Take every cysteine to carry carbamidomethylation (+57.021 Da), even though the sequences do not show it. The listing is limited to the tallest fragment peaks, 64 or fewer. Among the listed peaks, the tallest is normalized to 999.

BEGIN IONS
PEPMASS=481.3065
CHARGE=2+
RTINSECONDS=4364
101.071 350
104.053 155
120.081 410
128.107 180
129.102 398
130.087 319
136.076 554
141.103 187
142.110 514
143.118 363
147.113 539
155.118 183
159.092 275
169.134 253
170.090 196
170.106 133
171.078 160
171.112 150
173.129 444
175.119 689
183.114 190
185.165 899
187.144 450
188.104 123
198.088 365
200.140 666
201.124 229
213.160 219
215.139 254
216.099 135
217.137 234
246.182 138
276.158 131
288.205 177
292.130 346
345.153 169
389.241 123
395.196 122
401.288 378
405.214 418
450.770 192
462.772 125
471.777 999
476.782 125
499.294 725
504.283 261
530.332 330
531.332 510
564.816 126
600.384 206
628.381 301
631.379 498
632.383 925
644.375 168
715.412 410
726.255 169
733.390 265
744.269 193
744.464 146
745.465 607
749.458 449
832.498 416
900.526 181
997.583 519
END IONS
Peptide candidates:
1. IVYQLVVK (98%)
Mods: none | Theoretical neutral mass: 960.6008 Da | Error: -2.4 ppm | Share of listed intensity explained: 20% | Bonds covered: 4 of 7 | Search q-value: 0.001 | Precursor neutral mass: 960.598 Da
Marked peaks: 147.113 -> y1; 246.182 -> y2; 749.458 -> y6; 213.160 -> b2; 504.283 -> b4; 129.102 -> y1-H2O; 130.087 -> y1-NH3; 185.165 -> a2; 101.071 -> immonium Q; 136.076 -> immonium Y
Likely interfering peptide: QSLTELIR, charge 2, m/z 480.28; its peaks: 175.119 -> y1; 216.099 -> b2; 288.205 -> y2; 401.288 -> y3; 530.332 -> y4; 631.379 -> y5; 744.464 -> y6

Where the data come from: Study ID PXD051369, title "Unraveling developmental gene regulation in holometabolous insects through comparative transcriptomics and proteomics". The specimen is from Bombyx mori. Sample details: material: whole animal; time: pupa, day 3 post-pupation; stage: pupa. Proteins were proteolysed with trypsin. MS/MS on Orbitrap Exploris 480, fragmentation by HCD.